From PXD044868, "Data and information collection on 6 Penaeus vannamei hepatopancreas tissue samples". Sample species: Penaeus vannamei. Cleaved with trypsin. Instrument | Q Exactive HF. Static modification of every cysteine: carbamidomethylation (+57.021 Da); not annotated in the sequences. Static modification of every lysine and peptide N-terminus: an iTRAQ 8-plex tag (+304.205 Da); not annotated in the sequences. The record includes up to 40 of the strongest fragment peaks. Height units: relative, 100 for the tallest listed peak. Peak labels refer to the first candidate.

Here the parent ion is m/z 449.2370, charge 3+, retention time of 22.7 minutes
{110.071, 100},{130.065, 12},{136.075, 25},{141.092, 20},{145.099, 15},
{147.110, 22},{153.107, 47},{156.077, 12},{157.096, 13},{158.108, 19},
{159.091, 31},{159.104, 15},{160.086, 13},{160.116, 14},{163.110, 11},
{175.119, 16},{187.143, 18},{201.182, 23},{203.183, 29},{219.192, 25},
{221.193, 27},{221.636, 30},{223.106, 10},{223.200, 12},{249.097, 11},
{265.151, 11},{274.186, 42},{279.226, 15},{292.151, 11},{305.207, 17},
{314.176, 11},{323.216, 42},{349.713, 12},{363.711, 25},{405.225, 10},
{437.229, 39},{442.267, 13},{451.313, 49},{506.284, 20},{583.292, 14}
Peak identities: y_1 +R = 175.119 | y_2 +V = 274.186 | y_5 +HGD = 583.292 | y_5(2+) = 292.151 | b_2 +SN = 506.284 | Imm-H = 110.071 | Imm-W = 159.091
Proposed peptide: SNWAHGDVR
Conf.: 0.30
Neutral mass: 1344.689 Da